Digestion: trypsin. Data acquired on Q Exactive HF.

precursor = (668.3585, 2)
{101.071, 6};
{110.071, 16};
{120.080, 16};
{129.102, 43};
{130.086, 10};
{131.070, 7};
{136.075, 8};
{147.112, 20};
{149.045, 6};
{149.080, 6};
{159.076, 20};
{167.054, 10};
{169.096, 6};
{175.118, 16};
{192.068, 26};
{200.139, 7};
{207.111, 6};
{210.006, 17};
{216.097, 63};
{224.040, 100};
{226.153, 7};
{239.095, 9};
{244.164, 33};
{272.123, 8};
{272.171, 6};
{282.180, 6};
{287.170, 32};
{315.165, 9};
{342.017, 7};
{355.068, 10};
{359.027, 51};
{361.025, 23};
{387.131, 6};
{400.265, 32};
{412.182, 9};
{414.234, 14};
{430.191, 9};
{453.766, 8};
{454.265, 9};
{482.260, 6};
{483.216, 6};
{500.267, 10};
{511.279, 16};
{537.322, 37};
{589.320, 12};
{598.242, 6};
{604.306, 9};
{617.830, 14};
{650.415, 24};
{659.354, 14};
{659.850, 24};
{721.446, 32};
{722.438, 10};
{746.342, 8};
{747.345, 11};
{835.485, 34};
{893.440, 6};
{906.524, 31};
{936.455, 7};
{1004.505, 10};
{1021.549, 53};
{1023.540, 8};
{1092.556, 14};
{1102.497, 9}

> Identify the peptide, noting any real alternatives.
TGGVDANALHRPK
How sure: very high, 99%

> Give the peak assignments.
mz,ion
147.112,y1 +K
244.164,y2 +P
400.265,y3 +R
537.322,y4 +H
721.446,y6 +AL
835.485,y7 +N
906.524,y8 +A
453.766,y8 2+
1021.549,y9 +D
511.279,y9 2+
589.320,y11 2+ +GV
617.830,y12 2+ +G
159.076,b2 +TG
216.097,b3 +G
315.165,b4 +V
430.191,b5 +D
936.455,b10
1092.556,b11 +R
129.102,y1-H2O
130.086,y1-NH3
226.153,y2-H2O
412.182,b5-H2O
483.216,b6-H2O
598.242,b7-NH3
287.170,a4
659.354,p-H2O 2+
659.850,p-NH3 2+
272.123,internal GVD
110.071,imm. H
454.265,y8 2+ isotope